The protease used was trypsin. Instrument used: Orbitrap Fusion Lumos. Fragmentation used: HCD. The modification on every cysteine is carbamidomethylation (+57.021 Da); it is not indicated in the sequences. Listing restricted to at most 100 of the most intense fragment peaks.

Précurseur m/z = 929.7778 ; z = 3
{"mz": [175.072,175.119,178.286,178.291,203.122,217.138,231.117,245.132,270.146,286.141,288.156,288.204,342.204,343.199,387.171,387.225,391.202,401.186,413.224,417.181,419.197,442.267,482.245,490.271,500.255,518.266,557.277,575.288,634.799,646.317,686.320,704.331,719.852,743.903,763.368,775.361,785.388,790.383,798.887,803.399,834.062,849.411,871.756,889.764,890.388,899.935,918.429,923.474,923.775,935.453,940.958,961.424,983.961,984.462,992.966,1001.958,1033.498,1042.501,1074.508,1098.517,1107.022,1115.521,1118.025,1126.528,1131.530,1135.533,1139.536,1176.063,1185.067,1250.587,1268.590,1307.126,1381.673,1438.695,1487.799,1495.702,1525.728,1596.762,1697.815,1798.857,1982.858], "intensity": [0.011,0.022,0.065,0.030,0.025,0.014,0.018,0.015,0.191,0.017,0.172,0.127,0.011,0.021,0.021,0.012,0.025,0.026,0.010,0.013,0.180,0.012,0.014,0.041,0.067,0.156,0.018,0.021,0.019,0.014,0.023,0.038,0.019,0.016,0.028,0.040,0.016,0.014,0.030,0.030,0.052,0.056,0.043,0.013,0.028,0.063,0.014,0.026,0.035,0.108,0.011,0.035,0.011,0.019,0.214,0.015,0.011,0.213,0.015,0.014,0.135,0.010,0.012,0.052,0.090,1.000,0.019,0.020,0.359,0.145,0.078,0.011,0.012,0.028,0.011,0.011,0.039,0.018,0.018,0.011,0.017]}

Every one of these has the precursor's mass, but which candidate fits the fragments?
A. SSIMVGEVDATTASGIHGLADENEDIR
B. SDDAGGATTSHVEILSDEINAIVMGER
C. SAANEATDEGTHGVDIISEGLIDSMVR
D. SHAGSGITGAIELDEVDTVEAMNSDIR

It's A: SSIMVGEVDATTASGIHGLADENEDIR.

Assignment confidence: 0.99
Ion assignments: y22^2+ 1135.533 | y23^2+ 1185.067 | y19^2+ 992.966 | y20^2+ 1042.501 | b3-18 270.146 | b4 419.197 | b3 288.156 | b5 518.266 | y24^2+ 1250.587 | y21^2+ 1107.022 | y2 288.204 | y18^2+ 935.453 | y10 1131.530 | y11 1268.590 | b5-18 500.255 | y17^2+ 899.935 | y16^2+ 849.411 | y22-18^2+ 1126.528 | y24^3+ 834.062 | y25^3+ 871.756 | a5 490.271 | y6 775.361 | y14 1525.728 | b7 704.331 | y8 961.424 | parent-18^3+ 923.775 | b8 803.399 | y15^2+ 798.887 | y13 1438.695 | y14^2+ 763.368 | y7 890.388 | b4-18 401.186 | a4 391.202 | internal MV-28 203.122 | b7-18 686.320 | y1 175.119 | b6 575.288 | y23-18^2+ 1176.063 | y13^2+ 719.852 | y19-17^2+ 984.462 | y11^2+ 634.799 | y16 1697.815 | internal MV 231.117 | y15 1596.762 | b6-18 557.277 | internal VGE 286.141 | b8-18 785.388 | internal IM 245.132 | y9 1074.508 | internal IM-28 217.138 | b9 918.429 | y5 646.317 | y21-17^2+ 1098.517 | internal MVGE 417.181 | y12 1381.673 | y20-18^2+ 1033.498 | y17 1798.857 | y19-18^2+ 983.961 | b2 175.072